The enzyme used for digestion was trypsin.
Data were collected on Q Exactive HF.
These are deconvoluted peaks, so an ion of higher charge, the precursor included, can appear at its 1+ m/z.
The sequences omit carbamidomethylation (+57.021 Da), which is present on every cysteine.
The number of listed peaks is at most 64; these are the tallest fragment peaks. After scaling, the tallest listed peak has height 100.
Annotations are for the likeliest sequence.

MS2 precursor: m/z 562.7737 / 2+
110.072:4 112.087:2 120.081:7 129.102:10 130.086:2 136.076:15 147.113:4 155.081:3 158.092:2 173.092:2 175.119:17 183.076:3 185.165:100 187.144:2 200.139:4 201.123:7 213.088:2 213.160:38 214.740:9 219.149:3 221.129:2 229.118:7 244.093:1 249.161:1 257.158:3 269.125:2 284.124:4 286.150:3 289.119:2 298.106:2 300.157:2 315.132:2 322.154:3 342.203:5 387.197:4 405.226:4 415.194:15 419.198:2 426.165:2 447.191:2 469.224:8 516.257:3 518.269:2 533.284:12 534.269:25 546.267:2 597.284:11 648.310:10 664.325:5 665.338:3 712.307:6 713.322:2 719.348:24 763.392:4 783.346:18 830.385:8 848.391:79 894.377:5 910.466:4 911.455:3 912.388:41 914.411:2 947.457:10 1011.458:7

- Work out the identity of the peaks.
  a2 (185.165), y7-CH4SO (848.391), y7 (912.388), b2 (213.160), y6-CH4SO (719.348), y6 (783.346), y1 (175.119), y4-CH4SO (533.284), y4 (597.284), y5-CH4SO (648.310), y8-CH4SO (947.457), y3 (469.224), int(VE-CO) (201.123), Imm-F (120.081), int(VE) (229.118), y8 (1011.458), y5 (712.307), b3 (342.203), y7-H2O (894.377), y3-CH4SO (405.226), y2 (322.154), y1-NH3 (158.092), int(ADQ) (315.132), Imm-R-NH3 (112.087), int(VEA) (300.157), int(DQ) (244.093)

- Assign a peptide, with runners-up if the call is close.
  IVEADQFM[+15.9949]R
Confidence: 0.99

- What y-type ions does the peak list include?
  y1, y2, y3, y4, y5, y6, y7 and y8.

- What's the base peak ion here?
  m/z 185.165: a2, the first 2 residues (IV), charge 1+, minus CO.